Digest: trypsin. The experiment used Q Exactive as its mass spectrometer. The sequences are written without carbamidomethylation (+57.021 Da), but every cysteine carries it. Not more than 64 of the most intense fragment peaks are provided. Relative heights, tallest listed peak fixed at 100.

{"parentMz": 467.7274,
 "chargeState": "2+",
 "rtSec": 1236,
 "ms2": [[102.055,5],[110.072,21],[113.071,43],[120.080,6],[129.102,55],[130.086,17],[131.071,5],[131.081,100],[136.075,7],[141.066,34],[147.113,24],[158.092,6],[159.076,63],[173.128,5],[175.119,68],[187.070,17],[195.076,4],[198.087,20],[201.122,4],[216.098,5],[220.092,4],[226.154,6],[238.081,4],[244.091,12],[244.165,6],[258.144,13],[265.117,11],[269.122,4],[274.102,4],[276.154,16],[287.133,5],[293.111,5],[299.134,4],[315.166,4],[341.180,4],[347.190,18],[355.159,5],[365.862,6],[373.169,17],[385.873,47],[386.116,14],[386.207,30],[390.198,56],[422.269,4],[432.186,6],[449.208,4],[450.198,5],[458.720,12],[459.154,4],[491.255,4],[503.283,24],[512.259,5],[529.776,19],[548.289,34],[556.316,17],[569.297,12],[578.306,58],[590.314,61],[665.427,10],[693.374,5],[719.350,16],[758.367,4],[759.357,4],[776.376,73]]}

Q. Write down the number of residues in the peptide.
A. A total of 9 residues.

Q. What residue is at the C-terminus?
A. Lysine, written K.

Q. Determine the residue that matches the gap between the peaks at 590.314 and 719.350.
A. The observed gap, 129.036, agrees with the residue mass of glutamate (E), 129.043.

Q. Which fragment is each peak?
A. 102.055 is immonium E; 129.102 is y1-H2O; 130.086 is y1-NH3; 131.081 is a2; 141.066 is b2-H2O; 147.113 is y1; 159.076 is b2; 173.128 is int. SI-CO; 187.070 is int. GE; 198.087 is b3-H2O; 201.122 is int. SI; 216.098 is b3; 244.091 is int. NE; 258.144 is y2-H2O; 274.102 is int. GES; 276.154 is y2; 315.166 is int. SIN; 373.169 is y3-NH3; 390.198 is y3; 458.720 is parent-H2O++; 503.283 is y4; 590.314 is y5; 719.350 is y6; 758.367 is y7-H2O; 759.357 is y7-NH3; 776.376 is y7

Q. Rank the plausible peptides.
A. GTGESINEK [99%]

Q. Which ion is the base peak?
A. The peak at m/z 131.081 is the ion a2, which here means the first 2 residues (GT), charge 1+, minus CO.